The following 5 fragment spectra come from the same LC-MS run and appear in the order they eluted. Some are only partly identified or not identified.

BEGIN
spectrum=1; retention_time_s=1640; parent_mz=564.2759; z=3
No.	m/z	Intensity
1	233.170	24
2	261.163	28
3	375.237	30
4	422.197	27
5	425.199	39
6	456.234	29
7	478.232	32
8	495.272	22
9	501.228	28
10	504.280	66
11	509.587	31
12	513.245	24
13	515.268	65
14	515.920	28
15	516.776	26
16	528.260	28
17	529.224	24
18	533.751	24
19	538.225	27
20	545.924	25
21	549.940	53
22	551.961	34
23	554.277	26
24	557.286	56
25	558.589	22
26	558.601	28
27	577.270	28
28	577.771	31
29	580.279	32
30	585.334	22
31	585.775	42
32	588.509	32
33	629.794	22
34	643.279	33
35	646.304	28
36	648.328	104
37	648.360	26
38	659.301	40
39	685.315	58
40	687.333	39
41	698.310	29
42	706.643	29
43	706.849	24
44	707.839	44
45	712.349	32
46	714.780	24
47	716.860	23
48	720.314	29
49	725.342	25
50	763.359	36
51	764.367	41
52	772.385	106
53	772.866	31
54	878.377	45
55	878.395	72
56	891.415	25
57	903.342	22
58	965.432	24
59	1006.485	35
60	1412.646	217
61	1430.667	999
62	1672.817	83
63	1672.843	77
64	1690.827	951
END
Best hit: FIGT(-18.01)HFKDDGSEISR (confidence 0.85)
Modifications: dehydration on T4; Formula: C75H111N21O24; Mass error: -3.1 ppm; Intensity explained: 64%; Protein: Chaperone protein DnaK (dnaK, A0A3M7LBM4); Residues: 72-86; Neutral mass: 1689.806 Da
Peak labels:
  261.163 b2
  375.237 y3
  504.280 y4
  513.245 b9-H2O 2+
  528.260 internal-HFKD
  558.601 prec-NH3 3+
  577.270 y10 2+
  577.771 y10 2+ iso1
  585.775 b11-NH3 2+
  648.328 y6
  687.333 y12 2+
  763.359 y7
  772.385 y14 2+
  878.377 y8
  1006.485 y9
  1412.646 b13-NH3
  1430.667 y13
  1690.827 prec

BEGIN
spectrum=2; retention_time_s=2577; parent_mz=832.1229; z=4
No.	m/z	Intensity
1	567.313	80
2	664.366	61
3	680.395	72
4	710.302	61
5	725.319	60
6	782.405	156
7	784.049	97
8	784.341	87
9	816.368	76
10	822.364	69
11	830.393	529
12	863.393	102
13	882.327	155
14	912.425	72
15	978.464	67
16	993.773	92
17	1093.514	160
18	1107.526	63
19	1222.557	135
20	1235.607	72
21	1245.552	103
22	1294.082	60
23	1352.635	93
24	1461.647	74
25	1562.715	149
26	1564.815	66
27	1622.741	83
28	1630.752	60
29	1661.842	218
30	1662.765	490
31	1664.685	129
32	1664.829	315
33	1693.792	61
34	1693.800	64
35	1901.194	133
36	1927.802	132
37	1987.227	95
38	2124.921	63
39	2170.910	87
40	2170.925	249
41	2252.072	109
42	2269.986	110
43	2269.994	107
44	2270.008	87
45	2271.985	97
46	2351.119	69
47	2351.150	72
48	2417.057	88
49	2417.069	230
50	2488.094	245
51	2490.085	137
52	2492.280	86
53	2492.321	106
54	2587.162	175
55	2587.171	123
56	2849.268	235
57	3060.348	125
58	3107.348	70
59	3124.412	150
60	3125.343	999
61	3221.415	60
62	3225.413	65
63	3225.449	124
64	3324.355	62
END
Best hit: TVM(+15.99)ENFVAFVDKC(+57.02)C(+57.02)AADDKEAC(+57.02)FAVEGPK isolated at M+1 (confidence 0.40) or TVM(+15.99)EN(+0.98)FVAFVDKC(+57.02)C(+57.02)AADDKEAC(+57.02)FAVEGPK (confidence 0.35)
Deamidation and a 13C precursor both add about 1 Da.
Neutral mass: 3324.462 Da (M+1 peak)
Peak labels (first sequence):
  978.464 y9
  1107.526 y10
  1235.607 y11
  1294.082 y23 2+
  1927.802 y17
  2170.925 y19
  2269.986 y20
  2417.057 y21
  2488.094 y22
  2587.162 y23
  3060.348 y27-CH4SO
  3107.348 y27-NH3

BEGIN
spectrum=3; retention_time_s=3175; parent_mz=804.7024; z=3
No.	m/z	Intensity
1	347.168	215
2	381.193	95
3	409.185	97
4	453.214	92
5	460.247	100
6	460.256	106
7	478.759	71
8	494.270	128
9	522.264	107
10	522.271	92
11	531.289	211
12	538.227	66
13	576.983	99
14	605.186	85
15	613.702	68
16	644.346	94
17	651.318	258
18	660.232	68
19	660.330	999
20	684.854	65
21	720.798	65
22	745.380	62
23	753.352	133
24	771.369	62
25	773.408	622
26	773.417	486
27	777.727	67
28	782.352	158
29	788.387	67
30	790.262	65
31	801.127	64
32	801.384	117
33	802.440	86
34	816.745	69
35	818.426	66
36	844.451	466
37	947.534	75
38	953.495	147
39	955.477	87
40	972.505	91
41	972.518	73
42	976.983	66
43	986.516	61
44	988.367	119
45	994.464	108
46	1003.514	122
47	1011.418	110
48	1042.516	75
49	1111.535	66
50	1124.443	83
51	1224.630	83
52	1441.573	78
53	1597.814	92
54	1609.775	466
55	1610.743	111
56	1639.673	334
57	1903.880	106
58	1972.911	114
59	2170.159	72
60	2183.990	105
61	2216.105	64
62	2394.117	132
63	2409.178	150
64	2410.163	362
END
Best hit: GFGFIEMNDDEGQQAIEALN(+0.98)GR (confidence 0.95)
Modifications: deamidation on N20; Formula: C102H154N28O38S; Mass error: +6.4 ppm; Intensity explained: 41%; Protein: RNA-binding protein (D1631_10345, A0A3M7TI25); Residues: 43-64; Neutral mass: 2411.085 Da
Peak labels:
  347.168 y3
  381.193 a4
  409.185 b4
  460.256 y4
  522.271 b5
  531.289 y5
  651.318 b6
  660.330 y6
  773.417 y7
  782.352 b7
  844.451 y8
  955.477 y9-NH3
  972.505 y9
  1011.418 b9
  1639.673 b15

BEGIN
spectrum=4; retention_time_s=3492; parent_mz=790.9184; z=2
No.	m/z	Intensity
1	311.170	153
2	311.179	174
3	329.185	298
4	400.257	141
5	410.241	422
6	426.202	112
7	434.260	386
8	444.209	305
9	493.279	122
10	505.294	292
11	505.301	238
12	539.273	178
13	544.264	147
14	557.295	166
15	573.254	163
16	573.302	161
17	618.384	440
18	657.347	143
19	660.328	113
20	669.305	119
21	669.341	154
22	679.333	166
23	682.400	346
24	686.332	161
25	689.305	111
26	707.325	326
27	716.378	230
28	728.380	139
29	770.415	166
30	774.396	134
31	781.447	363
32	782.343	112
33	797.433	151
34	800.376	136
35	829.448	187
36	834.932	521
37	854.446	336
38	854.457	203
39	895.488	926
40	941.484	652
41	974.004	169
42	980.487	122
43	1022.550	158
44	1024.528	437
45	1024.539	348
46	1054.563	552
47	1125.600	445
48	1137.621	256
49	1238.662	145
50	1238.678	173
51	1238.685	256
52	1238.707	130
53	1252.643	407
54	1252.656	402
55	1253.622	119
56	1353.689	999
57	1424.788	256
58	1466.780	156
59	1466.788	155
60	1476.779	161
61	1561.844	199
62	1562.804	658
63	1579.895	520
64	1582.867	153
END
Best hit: NLTDLQ(+0.98)NYLASVTK (confidence 0.99)
Modifications: deamidation on Q6; Formula: C69H113N17O25; Mass error: +8.2 ppm; Intensity explained: 35%; Neutral mass: 1579.822 Da
Peak labels:
  311.170 b3-H2O
  329.185 b3
  426.202 b4-H2O
  434.260 y4
  444.209 b4
  505.301 y5
  557.295 b5
  618.384 y6
  669.305 b6-NH3
  686.332 b6
  781.447 y7
  800.376 b7
  895.488 y8
  1024.528 y9
  1137.621 y10
  1252.643 y11
  1353.689 y12
  1466.780 y13

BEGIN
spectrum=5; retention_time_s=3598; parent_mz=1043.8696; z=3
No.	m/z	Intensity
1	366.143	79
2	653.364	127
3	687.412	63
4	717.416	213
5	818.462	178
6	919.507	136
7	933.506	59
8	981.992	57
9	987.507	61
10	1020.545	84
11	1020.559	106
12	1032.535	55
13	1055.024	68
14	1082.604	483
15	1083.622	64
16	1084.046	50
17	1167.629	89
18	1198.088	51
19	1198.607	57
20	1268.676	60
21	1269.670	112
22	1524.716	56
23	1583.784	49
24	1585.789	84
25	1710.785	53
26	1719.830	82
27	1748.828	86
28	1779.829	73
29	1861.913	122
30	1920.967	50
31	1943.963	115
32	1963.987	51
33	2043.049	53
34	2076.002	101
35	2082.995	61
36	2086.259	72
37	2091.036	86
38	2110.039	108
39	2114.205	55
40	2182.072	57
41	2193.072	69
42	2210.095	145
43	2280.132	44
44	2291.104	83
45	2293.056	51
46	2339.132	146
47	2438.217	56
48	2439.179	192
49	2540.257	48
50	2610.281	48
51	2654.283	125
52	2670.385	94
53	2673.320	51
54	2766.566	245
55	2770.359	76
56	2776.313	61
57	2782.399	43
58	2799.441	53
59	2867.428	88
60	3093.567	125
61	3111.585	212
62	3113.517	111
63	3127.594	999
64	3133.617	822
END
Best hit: SKLDDAQ(+0.98)IVNAVENSYLTFTTTPTATSLK (confidence 0.40) or SKLDDAQIVN(+0.98)AVENSYLTFTTTPTATSLK (confidence 0.35) or SKLDDAQIVNAVEN(+0.98)SYLTFTTTPTATSLK (confidence 0.10)
These differ only in where the modification sits.
Protein: DUF2007 domain-containing protein (D1631_10635, A0A3M7LET1); Residues: 23-51; Neutral mass: 3128.587 Da
Peak labels (first sequence):
  717.416 y7
  818.462 y8
  919.507 y9
  981.992 b18 2+
  987.507 y18 2+
  1020.559 y10
  1167.629 y11
  1198.088 b22-H2O 2+
  1268.676 y12
  1748.828 b16
  1861.913 b17
  2110.039 b19
  2193.072 b20-H2O

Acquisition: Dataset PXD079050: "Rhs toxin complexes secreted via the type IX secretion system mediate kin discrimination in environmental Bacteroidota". Taxon: Chryseobacterium nematophagum. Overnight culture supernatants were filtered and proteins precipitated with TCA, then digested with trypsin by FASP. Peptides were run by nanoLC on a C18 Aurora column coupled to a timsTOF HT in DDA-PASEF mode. Conditions of this sample: material: culture supernatant (secreted proteins); time: overnight culture; extract: TCA precipitation. Enzyme: trypsin. For these measurements the instrument was timsTOF HT.